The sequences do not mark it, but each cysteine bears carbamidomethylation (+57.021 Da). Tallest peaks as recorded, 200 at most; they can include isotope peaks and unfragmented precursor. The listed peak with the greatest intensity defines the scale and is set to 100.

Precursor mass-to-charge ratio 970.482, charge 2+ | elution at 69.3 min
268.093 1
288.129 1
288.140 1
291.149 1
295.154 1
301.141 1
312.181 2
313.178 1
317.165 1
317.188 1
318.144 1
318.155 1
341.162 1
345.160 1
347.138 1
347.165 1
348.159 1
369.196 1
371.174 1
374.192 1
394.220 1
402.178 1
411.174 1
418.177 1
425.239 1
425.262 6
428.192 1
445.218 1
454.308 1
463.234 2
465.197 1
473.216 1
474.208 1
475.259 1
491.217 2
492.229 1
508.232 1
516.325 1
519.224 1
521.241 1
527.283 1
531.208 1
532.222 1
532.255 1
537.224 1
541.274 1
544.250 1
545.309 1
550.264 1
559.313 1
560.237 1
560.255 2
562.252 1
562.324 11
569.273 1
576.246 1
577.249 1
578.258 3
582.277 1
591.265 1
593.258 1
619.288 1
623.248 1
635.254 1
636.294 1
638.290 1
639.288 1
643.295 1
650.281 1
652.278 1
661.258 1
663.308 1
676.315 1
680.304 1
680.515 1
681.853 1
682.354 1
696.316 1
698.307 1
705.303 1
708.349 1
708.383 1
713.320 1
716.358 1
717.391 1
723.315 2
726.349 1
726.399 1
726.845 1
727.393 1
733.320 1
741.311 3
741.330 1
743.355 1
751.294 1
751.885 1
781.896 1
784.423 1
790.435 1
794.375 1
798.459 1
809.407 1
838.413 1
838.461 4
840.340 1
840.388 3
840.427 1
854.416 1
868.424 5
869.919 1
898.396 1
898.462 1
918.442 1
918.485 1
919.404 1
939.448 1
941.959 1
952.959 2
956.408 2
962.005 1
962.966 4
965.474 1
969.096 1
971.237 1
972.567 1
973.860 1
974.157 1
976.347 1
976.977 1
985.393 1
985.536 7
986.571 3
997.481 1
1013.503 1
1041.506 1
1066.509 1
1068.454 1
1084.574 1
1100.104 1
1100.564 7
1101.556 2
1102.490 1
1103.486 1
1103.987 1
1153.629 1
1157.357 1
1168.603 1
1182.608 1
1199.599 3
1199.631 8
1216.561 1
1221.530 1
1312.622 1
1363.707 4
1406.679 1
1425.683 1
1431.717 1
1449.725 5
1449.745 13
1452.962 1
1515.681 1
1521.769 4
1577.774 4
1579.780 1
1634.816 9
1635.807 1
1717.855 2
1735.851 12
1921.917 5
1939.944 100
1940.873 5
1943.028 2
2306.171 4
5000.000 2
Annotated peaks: 288.13 -> b3-H2O, 295.15 -> y2-NH3, 312.18 -> y2, 345.16 -> b4-H2O, 402.18 -> b5-H2O, 425.26 -> y3, 465.20 -> internal-SYVD, 473.22 -> b6-H2O, 491.22 -> b6, 550.26 -> a7, 560.26 -> b7-H2O, 562.32 -> y4, 578.26 -> b7, 681.85 -> y10++, 682.35 -> y10++ iso1, 708.35 -> y5-NH3, 713.32 -> a8, 716.36 -> y11-H2O++, 723.32 -> b8-H2O, 741.31 -> b8, 751.89 -> y12-H2O++, 809.41 -> y14-NH3++, 838.46 -> y6, 840.39 -> b9, 868.42 -> y15++, 941.96 -> y16++, 985.54 -> y7, 1100.56 -> y8, 1102.49 -> b11, 1103.49 -> b11 iso1, 1182.61 -> y9-NH3, 1199.63 -> y9, 1431.72 -> y11-H2O, 1449.73 -> y11, 1515.68 -> b14, 1577.77 -> y13, 1634.82 -> y14, 1635.81 -> y14 iso1, 1717.86 -> y15-H2O, 1735.85 -> y15, 1939.94 -> precursor
Sequences that fit:
* GFTGGASYVDFLYHLHR (0.99)
Chemical formula: C91H126N24O24 | Calculated monoisotopic mass: 1938.9377 Da | Precursor neutral mass: 1938.949 Da

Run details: Species sampled: Adineta vaga. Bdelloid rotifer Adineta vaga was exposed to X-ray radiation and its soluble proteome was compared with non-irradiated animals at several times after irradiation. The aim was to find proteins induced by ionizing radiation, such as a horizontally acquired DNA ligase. The sample: material: whole animal soluble protein extract. Proteolysis: trypsin. Measured on timsTOF Pro.